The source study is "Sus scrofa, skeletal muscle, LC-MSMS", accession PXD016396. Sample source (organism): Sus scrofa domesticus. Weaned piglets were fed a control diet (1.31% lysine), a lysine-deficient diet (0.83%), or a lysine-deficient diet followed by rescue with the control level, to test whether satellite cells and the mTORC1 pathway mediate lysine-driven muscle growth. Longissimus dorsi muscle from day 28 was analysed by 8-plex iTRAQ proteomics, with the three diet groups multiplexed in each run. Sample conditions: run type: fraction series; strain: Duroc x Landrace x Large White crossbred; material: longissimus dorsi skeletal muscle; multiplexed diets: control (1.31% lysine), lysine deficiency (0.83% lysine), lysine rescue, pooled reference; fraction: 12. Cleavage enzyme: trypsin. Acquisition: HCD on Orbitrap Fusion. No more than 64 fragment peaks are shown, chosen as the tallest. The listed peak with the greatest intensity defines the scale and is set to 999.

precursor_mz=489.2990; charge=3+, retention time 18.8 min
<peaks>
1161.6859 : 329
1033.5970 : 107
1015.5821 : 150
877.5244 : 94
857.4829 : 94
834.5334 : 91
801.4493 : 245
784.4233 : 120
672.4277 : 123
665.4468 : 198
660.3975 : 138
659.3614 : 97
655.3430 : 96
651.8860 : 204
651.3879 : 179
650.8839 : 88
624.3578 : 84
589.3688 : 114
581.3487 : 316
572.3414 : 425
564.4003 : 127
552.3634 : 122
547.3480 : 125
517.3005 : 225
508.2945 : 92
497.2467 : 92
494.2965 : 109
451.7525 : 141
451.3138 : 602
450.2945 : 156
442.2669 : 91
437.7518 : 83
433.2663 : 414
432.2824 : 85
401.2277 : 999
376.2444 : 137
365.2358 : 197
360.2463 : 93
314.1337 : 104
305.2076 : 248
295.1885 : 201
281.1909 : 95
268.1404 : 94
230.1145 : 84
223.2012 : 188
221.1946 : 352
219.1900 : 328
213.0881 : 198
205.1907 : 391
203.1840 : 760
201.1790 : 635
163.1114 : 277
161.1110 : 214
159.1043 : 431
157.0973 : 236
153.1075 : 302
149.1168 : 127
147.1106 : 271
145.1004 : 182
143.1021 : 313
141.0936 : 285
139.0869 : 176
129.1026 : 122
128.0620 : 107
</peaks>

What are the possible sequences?
(itraq8)-QRPDTLK(itraq8)
Assignment confidence: 0.95

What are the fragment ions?
- b4²⁺, 401.2277
- y1, 451.3138
- b2-NH3, 572.3414
- b1, 433.2663
- b4, 801.4493
- b2²⁺, 295.1885
- y3, 665.4468
- b6, 1015.5821
- b5²⁺, 451.7525
- y2, 564.4003
- b4-NH3, 784.4233
- b2, 589.3688
- int(PDT), 314.1337
- y5, 877.5244
- b6²⁺, 508.2945

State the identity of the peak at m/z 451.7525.
At m/z 451.7525: b5²⁺, corresponding to the first 5 residues (QRPDT), charge 2+.

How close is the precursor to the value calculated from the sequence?
We calculate m/z 489.3031, so the error is -8.3 ppm.

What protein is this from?
Nebulin isoform 3 (A0A481BBQ7), residues 2906 to 2912; it is shared, with other genes numbering 42.